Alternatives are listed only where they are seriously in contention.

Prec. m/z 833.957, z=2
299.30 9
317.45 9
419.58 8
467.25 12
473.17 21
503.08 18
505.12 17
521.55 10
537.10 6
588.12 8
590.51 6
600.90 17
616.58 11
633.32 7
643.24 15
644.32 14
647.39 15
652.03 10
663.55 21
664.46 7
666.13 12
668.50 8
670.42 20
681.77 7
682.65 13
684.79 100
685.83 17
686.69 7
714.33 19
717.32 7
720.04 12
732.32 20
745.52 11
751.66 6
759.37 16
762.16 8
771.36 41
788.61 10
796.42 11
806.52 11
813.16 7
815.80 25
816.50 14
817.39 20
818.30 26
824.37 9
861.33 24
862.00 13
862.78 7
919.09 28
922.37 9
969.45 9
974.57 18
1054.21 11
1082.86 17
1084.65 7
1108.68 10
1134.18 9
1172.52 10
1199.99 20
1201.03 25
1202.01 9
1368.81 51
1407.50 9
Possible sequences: {"AGGLPAPELFPVEELK": "85%"}
Modified residues: none | Formula: C78H123N17O23 | Explained intensity: 26% | Cleavages seen: 5 of 15 | Protein: 2-aminoadipate transaminase (lysN_2, A0A136WIH9) | Position in protein: 32-47 | Organism: Anaerotignum neopropionicum | Precursor neutral mass: 1665.899 Da | Cleavage: one end was not made by the enzyme | Order not fixed by the main ion series: A1-L4, P5-A6, P7-E8, P11-K16
Peak annotations:
b4	299.30
b6	467.25
y10^2+	600.90
y12^2+	684.79
y6	714.33
b9	806.52
y7	861.33
y8	974.57
y12	1368.81

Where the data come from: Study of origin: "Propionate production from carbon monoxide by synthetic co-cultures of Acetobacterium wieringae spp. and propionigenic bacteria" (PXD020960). The study covers Acetobacterium wieringae and Anaerotignum neopropionicum DSM 3847. Conditions of this sample: strain: Acetobacterium wieringae strain JM + Anaerotignum neopropionicum DSM 3847; material: cell pellet; treatment: carbon monoxide with 20 mM acetate; medium: basal medium with 1 mM formate, 0.1 g/L yeast extract, 20 mM acetate, CO/N2/CO2 (50:30:20) headspace; time: day 15; extract: SDS lysate, in-gel trypsin digest; fraction: gel slice 1. Protease for the digest: trypsin. The instrument in this experiment was LTQ Orbitrap; ions were fragmented by CID. Fragment m/z values are accurate only to about 0.5.